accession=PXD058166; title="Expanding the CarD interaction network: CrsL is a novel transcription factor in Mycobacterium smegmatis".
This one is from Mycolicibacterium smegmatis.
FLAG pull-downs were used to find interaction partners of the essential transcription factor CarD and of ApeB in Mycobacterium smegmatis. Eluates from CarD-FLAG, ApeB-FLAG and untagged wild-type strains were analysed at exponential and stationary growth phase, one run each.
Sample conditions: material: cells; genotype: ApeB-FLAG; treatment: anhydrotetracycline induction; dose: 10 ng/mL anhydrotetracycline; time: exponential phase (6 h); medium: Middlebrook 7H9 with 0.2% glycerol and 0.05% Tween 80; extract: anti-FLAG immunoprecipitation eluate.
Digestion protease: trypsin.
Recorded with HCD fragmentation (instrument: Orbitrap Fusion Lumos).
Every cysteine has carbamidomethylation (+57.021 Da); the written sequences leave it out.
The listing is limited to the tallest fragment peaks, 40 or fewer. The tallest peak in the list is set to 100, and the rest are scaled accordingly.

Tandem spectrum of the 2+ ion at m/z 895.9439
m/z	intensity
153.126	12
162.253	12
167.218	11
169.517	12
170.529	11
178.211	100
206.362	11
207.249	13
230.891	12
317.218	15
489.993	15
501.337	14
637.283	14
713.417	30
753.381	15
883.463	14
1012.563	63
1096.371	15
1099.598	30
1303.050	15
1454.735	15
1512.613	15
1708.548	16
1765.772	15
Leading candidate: INGEDYSPTTPDALVAK
Confidence in the match: highly likely
PTMs: none | Elemental formula: C78H123N19O29 | Theoretical neutral mass: 1789.8734 Da | Error: -0.1 ppm | Bonds covered: 5 of 16 | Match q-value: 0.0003 | Protein match: Serine-threonine protein kinase (MSMEG_2410, A0QV12) | Species: Mycolicibacterium smegmatis
Fragment ions: 1012.563 y10, 1099.598 y11, 713.417 y7, 317.218 y3, 501.337 y5